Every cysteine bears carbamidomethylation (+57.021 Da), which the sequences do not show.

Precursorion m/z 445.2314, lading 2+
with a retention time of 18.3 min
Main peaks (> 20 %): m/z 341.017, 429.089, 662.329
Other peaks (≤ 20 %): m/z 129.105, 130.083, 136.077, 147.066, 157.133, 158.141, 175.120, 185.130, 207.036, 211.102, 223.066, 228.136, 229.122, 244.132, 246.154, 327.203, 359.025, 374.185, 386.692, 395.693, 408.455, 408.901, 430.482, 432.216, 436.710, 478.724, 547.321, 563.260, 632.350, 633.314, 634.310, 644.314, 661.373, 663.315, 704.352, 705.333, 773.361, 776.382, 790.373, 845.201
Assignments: 175.120 -> y1+, 228.136 -> b2+, 246.154 -> y2+, 327.203 -> b3+, 386.692 -> y7-H2O++, 395.693 -> y7++, 432.216 -> y4+, 436.710 -> parent-NH3++, 563.260 -> y5+, 644.314 -> b6+, 662.329 -> y6+, 773.361 -> y7-NH3+, 790.373 -> y7+
Ranked matches:
1. VQVMADAR (prob. 0.99)
PTMs: none | Theoretical neutral mass: 888.4487 Da | Mass error: -0.5 ppm | Matched intensity: 25% | Backbone bonds with an ion: 6 of 7 | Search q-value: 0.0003 | Measured neutral mass: 888.448 Da

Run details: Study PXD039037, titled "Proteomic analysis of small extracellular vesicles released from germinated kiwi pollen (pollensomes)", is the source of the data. The sample was obtained from Actinidia chinensis. Conditions of this sample: material: extracellular vesicles from pollen; treatment: germinated pollen; medium: germination medium (10% sucrose, boric acid, calcium nitrate). The digestion used trypsin. Spectrometer: TripleTOF 6600.